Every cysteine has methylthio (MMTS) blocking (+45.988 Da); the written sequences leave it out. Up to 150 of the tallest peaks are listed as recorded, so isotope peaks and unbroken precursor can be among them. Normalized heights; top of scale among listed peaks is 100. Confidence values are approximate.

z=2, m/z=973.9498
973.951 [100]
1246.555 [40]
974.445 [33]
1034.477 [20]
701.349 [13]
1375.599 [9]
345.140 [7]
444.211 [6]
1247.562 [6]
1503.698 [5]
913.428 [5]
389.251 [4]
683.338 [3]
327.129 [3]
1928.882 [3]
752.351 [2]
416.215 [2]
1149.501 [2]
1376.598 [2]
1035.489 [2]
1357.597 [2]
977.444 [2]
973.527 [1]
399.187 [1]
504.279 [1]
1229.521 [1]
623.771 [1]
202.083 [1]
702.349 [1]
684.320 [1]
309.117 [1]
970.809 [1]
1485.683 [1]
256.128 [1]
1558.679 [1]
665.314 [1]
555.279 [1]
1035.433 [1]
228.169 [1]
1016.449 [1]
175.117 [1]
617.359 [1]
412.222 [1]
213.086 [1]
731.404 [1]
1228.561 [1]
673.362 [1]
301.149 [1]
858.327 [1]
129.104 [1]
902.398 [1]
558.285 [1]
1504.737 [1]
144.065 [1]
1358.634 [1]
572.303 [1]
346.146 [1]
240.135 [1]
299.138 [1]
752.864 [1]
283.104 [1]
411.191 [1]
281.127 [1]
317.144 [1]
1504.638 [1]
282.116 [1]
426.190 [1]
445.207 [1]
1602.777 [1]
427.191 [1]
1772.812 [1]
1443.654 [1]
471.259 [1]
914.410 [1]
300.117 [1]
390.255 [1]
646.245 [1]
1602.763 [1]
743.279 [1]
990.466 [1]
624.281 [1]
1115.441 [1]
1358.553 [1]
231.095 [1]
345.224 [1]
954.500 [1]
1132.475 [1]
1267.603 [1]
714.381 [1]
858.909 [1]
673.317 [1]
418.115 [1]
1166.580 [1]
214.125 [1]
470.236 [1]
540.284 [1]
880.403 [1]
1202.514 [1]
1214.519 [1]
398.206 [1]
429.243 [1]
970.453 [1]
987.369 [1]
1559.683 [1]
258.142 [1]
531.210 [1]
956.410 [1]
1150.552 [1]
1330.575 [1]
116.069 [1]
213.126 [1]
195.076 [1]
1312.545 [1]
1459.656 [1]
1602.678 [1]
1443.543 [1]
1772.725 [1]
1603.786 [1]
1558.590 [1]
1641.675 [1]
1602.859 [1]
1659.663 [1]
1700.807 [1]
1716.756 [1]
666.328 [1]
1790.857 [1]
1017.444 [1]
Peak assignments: 175.117: y1 | 389.251: y3 | 504.279: y4 | 617.359: y5 | 731.404: y6 | 880.403: y7 | 977.444: y8 | 1034.477: y9 | 1149.501: y10 | 1246.555: y11 | 1375.599: y12 | 1503.698: y13 | 752.351: y13^2+ | 1602.763: y14 | 858.909: y15^2+ | 144.065: b1 | 231.095: b2 | 345.140: b3 | 444.211: b4 | 572.303: b5 | 701.349: b6 | 913.428: b8 | 970.453: b9 | 714.381: y6-17 | 1132.475: y10-17 | 1229.521: y11-17 | 1357.597: y12-18 | 1485.683: y13-18 | 213.086: b2-18 | 327.129: b3-18 | 555.279: b5-17 | 683.338: b6-18 | 684.320: b6-17 | 1312.545: b12-18 | 1641.675: b15-18 | 116.069: a1 | 317.144: a3 | 416.215: a4 | 973.951: prec^2+ | 202.083: int SN | 228.169: int VK | 240.135: int KE-18 | 258.142: int KE | 301.149: int SNV | 418.115: int GPCN | 429.243: int SNVK | 471.259: int NVKE | 346.146: b3 iso1 | 390.255: y3 iso1 | 445.207: b4 iso1 | 702.349: b6 iso1 | 752.864: y13^2+ iso1 | 974.445: prec^2+ iso1 | 1035.489: y9 iso1 | 1247.562: y11 iso1 | 1376.598: y12 iso1 | 1603.786: y14 iso1
Possible sequences:
1. [Acetyl]-TSNVKEPDGPCNIDTIR (99%)
PTMs: acetylation on the N-terminus
Elemental formula: C79H131N23O30S2
Calculated monoisotopic mass: 1945.8874 Da
Error: -1.2 ppm
Share of listed intensity explained: 91%
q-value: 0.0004
From protein: Dynein light chain (Tb10.70.2520, Q38BD2)
Protein positions: 2-18
Precursor neutral mass: 1945.885 Da
Residues whose order the peaks leave open: T15-I16

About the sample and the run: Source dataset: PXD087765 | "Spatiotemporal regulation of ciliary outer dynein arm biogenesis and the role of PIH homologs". Organism of origin: Trypanosoma brucei. Digestion of the proteins employed trypsin. The instrument used was TripleTOF 5600.